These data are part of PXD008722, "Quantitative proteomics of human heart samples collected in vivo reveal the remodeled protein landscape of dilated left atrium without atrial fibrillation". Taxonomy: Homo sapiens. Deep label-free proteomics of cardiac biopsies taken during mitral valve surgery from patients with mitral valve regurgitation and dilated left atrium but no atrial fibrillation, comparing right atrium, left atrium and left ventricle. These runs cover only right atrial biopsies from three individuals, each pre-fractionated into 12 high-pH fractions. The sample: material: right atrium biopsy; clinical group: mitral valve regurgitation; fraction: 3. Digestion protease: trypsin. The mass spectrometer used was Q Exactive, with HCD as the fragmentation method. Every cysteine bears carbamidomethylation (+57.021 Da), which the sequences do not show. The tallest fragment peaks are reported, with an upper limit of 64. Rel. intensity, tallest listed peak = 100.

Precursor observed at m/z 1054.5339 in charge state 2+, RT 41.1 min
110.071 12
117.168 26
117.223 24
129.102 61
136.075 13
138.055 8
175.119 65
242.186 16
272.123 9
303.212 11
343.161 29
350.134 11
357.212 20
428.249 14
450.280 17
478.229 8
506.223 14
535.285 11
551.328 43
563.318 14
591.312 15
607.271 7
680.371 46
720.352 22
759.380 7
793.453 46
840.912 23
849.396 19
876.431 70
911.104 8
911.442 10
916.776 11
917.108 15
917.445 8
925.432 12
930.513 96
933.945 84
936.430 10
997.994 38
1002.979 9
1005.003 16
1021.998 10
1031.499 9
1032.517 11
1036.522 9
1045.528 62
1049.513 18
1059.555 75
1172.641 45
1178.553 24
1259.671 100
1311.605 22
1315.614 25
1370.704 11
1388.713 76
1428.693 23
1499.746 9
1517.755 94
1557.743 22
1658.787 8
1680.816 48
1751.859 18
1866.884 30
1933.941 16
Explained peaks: {"y_1": 175.119, "y_2": 303.212, "y_3": 450.280, "y_4": 551.328, "y_5": 680.371, "y_6": 793.453, "y_7": 930.513, "y_8": 1059.555, "y_9": 1172.641, "y_10": 1259.671, "y_11": 1388.713, "y_12": 1517.755, "y_12++": 759.380, "y_13": 1680.816, "y_13++": 840.912, "y_14": 1751.859, "y_14++": 876.431, "y_15": 1866.884, "y_15++": 933.945, "y_16++": 997.994, "b_2": 242.186, "b_3": 357.212, "b_4": 428.249, "b_5": 591.312, "b_6": 720.352, "b_7": 849.396, "b_8": 936.430, "b_9": 1049.513, "b_10": 1178.553, "b_11": 1315.614, "b_12": 1428.693, "b_13": 1557.743, "b_14": 1658.787, "b_16": 1933.941, "y_11-H2O": 1370.704, "y_12-H2O": 1499.746, "y_15-NH3++": 925.432, "b_9-H2O": 1031.499, "a_5": 563.318, "prec-H2O++": 1045.528, "int N[Deamidated]AY": 350.134, "int KN[Deamidated]AY": 478.229, "imm(H)": 110.071, "imm(Y)": 136.075}
Rank 1: LKN[Deamidated]AYEESLEHLETFKR (99%)
Modifications: deamidation on N3; Calculated monoisotopic mass: 2107.0586 Da; Intensity explained: 82%; Bond coverage: 16 of 16; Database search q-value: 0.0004; Residues the ladder does not order: none